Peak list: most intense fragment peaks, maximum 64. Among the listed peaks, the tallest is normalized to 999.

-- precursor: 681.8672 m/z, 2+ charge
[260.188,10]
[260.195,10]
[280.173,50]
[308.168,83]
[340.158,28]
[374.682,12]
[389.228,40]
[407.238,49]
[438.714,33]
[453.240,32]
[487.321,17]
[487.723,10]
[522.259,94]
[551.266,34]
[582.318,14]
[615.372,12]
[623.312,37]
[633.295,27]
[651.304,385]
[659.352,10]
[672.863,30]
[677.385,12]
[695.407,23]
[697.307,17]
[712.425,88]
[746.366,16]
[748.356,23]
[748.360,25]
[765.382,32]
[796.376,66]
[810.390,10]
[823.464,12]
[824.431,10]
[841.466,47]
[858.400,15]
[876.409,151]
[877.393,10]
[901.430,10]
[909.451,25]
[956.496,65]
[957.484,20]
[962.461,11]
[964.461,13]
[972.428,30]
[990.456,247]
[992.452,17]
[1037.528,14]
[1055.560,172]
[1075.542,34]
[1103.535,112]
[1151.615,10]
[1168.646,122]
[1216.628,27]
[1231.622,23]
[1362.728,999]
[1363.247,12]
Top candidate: H[Carbamidomethyl]LVDEPQNLIK (confidence 50%); alternatively [Carbamidomethyl]-HLVDEPQNLIK (confidence 40%)
Protein match: Albumin (ALB, P02769)
Residues: 402-412
Protein's organism: Bos taurus
Measured neutral mass: 1361.720 Da
Assigned peaks for the first candidate: 1362.73 precursor, 651.30 b(5), 990.46 b(8), 1055.56 y(9), 876.41 b(7), 1168.65 y(10), 1103.54 b(9), 522.26 b(4), 712.43 y(6), 308.17 b(2), 956.50 y(8), 280.17 a(2), 407.24 b(3), 841.47 y(7), 389.23 b(3)-H2O, 623.31 a(5), 1075.54 a(9), 438.71 b(7) 2+, 453.24 int PQNL, 672.86 precursor-H2O 2+, 972.43 b(8)-H2O, 340.16 int PQN, 1216.63 b(10), 633.30 b(5)-H2O, 748.36 b(6), 695.41 y(6)-NH3, 487.32 y(4), 858.40 b(7)-H2O, 374.68 b(6) 2+, 823.46 y(7)-H2O, 615.37 y(5), 962.46 a(8), 260.20 y(2), 824.43 y(7)-NH3, 1151.62 y(10)-NH3

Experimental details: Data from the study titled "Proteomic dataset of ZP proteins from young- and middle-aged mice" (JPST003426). organism=Mus musculus. The study compares zona pellucida proteins isolated from metaphase II oocytes of young and middle-aged female mice to examine how reproductive aging changes the zona pellucida proteome. Recorded for this sample: material: zona pellucida from MII oocytes. Protease used: trypsin.